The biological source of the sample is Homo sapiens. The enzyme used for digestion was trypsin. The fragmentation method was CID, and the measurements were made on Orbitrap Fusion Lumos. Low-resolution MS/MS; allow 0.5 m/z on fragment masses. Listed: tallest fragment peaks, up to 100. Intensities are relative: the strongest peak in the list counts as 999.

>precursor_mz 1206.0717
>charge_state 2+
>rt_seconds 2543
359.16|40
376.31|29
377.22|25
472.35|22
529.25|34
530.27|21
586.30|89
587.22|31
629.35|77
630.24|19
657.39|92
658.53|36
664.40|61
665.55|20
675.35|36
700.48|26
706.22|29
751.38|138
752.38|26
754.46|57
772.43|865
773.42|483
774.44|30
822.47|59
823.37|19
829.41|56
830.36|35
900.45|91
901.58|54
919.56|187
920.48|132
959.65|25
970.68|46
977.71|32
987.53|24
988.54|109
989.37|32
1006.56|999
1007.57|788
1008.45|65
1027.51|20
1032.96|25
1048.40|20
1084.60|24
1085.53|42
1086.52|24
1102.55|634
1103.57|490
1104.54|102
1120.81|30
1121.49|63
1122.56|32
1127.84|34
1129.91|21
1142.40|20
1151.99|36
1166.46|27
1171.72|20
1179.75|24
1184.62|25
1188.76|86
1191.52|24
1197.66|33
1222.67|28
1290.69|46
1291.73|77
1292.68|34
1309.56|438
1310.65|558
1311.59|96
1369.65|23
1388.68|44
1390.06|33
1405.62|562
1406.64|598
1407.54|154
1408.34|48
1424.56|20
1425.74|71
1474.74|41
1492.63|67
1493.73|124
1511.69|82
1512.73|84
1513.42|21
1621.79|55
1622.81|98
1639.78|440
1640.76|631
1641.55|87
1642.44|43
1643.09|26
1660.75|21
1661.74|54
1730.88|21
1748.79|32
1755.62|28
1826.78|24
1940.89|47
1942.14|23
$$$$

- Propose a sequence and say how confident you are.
    [TMT6plex]-ELGGADGASDSTDSPASC[Carbamidomethyl]QK[TMT6plex] - 0.99

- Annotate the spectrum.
  b1 at 359.16, y1 at 376.31, b2 at 472.35, b3 at 529.25, b4 at 586.30, b4 iso1 at 587.22, a5 at 629.35, b5 at 657.39, b5 iso1 at 658.53, y3 at 664.40, y3 iso1 at 665.55, y4 at 751.38, y4 iso1 at 752.38, b6-H2O at 754.46, b6 at 772.43, b6 iso1 at 773.42, y5 at 822.47, y5 iso1 at 823.37, b7 at 829.41, b7 iso1 at 830.36, b8 at 900.45, y6 at 919.56, y6 iso1 at 920.48, b9 at 987.53, y7-H2O at 988.54, y7-H2O iso1 at 989.37, y7 at 1006.56, y7 iso1 at 1007.57, b10-H2O at 1084.60, b10 at 1102.55, b10 iso1 at 1103.57, y8 at 1121.49, y8 iso1 at 1122.56, y9 at 1222.67, b12 at 1290.69, y10 at 1309.56, b13 at 1405.62, b14-H2O at 1474.74, b14 at 1492.63, y12-H2O at 1493.73, y12 at 1511.69, y12 iso1 at 1512.73, y14-H2O at 1621.79, y14-NH3 at 1622.81, y14 at 1639.78, b16 at 1660.75

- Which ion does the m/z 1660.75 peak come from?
  It is b16 at m/z 1660.75: the first 16 residues (ELGGADGASDSTDSPA), charge 1+.

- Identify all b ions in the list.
  b1, b2, b3, b4, b5, b6, b7, b8, b9, b10, b12, b13, b14 and b16.